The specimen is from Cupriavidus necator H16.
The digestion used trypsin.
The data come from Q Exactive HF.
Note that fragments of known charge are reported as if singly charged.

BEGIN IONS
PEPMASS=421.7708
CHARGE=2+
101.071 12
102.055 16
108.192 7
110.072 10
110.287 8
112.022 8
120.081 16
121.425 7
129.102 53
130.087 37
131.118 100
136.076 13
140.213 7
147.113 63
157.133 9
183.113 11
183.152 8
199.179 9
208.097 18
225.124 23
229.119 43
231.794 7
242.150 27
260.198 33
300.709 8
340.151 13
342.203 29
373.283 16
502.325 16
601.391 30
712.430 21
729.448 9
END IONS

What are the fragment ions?
147.113 [y1], 129.102 [y1-H2O], 130.087 [y1-NH3], 260.198 [y2], 601.391 [y5], 342.203 [int(VEL)], 242.150 [b2], 225.124 [b2-NH3], 712.430 [y6-NH3], 502.325 [y4], 102.055 [imm E], 373.283 [y3], 101.071 [imm Q], 729.448 [y6]

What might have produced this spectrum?
1) LQVELLK | secure, 99%

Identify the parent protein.
Phosphoenolpyruvate carboxylase (ppc, Q0K7M4), residues 974 to 980 (shared; other genes: 1).

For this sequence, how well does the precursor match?
With a calculated m/z of 421.7709, the error comes to -0.3 ppm.